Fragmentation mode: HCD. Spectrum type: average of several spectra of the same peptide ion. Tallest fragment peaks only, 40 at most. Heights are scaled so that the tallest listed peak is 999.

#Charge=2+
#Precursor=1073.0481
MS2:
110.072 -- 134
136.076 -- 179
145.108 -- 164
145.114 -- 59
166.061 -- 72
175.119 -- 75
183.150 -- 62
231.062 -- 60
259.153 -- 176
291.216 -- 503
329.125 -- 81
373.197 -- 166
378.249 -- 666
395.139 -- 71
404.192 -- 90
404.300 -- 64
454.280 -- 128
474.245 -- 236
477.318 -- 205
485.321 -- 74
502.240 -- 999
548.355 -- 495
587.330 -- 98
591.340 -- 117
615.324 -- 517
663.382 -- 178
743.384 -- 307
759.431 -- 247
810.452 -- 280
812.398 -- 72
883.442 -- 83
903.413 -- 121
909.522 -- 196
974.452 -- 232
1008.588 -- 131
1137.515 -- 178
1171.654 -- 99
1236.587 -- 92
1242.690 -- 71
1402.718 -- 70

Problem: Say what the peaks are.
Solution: 502.240: b3, 378.249: y2, 615.324: b4, 291.216: y1, 548.355: y4, 743.384: b5, 810.452: y6, 474.245: a3, 974.452: b7, 477.318: y3, 909.522: y7, 136.076: Imm-Y, 663.382: y5, 1137.515: b8, 259.153: b1, 373.197: b2, 145.108: tag ion, 1008.588: y8, 903.413: b6, 1171.654: y9, 587.330: a4, 1236.587: b9, 1242.690: y10, 395.139: int C[+57.0215]AY, 1402.718: y11

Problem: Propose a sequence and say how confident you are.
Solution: [+144.1021]-NNEIQC[+57.0215]AYVVFDAVSK[+144.1021] (confident)

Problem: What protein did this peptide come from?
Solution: Cofilin/actin-depolymerizing factor homolog 1 (PFE0165w, Q8I467), residues 57 to 72.

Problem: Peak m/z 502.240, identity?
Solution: The peak at m/z 502.240 comes from b3, that is, the first 3 residues (NNE), charge 1+.